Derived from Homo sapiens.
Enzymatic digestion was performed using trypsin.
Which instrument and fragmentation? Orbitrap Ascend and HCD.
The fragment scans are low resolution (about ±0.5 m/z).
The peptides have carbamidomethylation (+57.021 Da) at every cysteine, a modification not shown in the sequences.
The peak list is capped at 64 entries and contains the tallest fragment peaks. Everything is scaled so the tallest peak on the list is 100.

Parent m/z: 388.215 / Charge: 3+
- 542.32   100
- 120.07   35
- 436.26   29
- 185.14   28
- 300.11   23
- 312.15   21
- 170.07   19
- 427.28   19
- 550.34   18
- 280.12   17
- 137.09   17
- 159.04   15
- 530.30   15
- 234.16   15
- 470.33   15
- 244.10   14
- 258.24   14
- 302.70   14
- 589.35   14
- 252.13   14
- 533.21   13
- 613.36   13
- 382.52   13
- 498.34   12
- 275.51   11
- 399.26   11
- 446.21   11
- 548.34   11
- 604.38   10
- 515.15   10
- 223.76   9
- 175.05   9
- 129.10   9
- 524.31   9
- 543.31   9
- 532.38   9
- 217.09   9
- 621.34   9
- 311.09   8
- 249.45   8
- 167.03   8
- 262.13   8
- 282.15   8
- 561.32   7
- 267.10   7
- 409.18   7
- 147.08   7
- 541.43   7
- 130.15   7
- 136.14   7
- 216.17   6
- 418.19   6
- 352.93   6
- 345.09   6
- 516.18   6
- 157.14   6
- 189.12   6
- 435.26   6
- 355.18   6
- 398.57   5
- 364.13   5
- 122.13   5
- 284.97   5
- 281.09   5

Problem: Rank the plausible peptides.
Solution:
1. R(+10)LFDANK(+8)DR(+10) (99%)

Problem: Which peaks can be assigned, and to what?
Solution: [(185.14, "y1"), (300.11, "y2"), (436.26, "y3"), (550.34, "y4"), (621.34, "y5"), (280.12, "b2"), (427.28, "b3"), (542.32, "b4"), (613.36, "b5"), (282.15, "y2-H2O"), (524.31, "b4-H2O"), (399.26, "a3"), (382.52, "prec-H2O+++"), (120.07, "imm(F)"), (543.31, "b4 13C")]